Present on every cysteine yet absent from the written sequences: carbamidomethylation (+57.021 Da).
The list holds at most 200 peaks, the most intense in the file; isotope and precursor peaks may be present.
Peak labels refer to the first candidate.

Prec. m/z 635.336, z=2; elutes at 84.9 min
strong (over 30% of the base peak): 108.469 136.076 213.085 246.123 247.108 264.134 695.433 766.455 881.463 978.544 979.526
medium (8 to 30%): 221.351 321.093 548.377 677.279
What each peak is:
695.433,y5
766.455,y6 +A
978.544,y8 +PD
264.134,a2
136.076,imm. Y
Top hit: QYPDAFLLFR
Est. probability: 90%
Lower-ranked matches: n/a
Modified residues: none | Cleavages seen: 3 of 9 | Observed mass: 1268.657 Da | Residues whose order the peaks leave open: Q1-Y2, P3-D4, F6-R10

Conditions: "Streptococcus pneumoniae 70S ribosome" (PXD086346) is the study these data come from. The material is from Streptococcus pneumoniae TIGR4. Conditions of this sample: strain: TIGR4; material: purified 70S ribosome; genotype: wild type; extract: in-gel trypsin digest, three gel slices. Digestion enzyme: trypsin. Data were collected on Q Exactive HF.